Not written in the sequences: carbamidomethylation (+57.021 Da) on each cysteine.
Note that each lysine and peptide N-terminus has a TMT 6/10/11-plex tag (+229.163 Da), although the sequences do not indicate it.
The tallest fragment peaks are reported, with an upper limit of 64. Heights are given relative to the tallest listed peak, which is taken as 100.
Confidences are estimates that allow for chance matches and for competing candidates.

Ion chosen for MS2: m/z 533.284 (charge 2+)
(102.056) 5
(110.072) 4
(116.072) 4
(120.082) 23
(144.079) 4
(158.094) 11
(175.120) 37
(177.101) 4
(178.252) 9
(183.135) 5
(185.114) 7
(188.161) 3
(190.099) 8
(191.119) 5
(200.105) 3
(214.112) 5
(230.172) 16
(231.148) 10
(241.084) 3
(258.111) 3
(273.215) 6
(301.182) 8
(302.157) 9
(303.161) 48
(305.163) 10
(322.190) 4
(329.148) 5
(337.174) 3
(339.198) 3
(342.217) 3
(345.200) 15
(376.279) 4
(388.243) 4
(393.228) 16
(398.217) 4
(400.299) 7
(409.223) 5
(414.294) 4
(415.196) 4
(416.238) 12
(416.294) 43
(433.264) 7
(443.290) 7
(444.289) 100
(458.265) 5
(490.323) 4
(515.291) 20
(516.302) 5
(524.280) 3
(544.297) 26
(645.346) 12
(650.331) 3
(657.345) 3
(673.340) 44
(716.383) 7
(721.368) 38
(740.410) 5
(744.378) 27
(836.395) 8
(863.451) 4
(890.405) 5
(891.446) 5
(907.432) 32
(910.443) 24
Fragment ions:
102.056 → imm. E
120.082 → imm. F
158.094 → y1-NH3
175.120 → y1
230.172 → whole tag
305.163 → y2-NH3
322.190 → y2
329.148 → internal AQE
345.200 → b1
388.243 → a2
393.228 → y3
416.238 → b2
516.302 → a3
524.280 → precursor-H2O^2+
544.297 → b3
645.346 → a4
650.331 → y5
673.340 → b4
716.383 → a5
721.368 → y6
744.378 → b5
863.451 → a6
891.446 → b6
Leading candidate: DAQEAFR
Conf.: confident
Molecular formula: C43[13C]4H73N12[15N]O15 | Backbone bonds with an ion: 6 of 6 | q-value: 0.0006 | Measured neutral mass: 1064.553 Da | Cleavage: one end was not made by the enzyme | Order taken from the database: none

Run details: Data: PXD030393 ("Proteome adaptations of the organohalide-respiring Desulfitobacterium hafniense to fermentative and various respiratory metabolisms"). The sample was sourced from Desulfitobacterium hafniense DCB-2. Conditions of this sample: strain: DCB-2; material: cells; extract: OFF-Gel peptide fraction; fraction: 01. Proteins were cut into peptides with trypsin. Fragmentation by HCD; spectra measured on Orbitrap Fusion Lumos.